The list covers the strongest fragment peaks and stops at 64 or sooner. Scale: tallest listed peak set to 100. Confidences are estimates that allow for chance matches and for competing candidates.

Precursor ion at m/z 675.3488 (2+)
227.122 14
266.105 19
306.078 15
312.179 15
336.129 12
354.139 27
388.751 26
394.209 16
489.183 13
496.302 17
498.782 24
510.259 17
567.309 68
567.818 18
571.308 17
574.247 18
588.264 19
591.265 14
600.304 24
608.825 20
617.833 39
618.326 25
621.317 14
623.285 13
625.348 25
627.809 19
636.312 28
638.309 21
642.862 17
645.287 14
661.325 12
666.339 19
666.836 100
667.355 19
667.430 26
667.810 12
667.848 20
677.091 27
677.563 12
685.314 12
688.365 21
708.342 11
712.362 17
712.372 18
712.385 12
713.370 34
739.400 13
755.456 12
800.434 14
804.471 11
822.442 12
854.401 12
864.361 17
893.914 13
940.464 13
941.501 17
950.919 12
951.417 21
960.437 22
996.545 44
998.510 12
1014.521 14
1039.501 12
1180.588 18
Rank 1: no peptide assigned

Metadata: The sample was taken from Candidatus Lokiarchaeum ossiferum. Recorded for this sample: material: formaldehyde-crosslinked cell lysate; treatment: IgG beads (control); extract: immunoprecipitation, on-bead digest. Digestion enzyme: trypsin. Instrument for these spectra: timsTOF HT.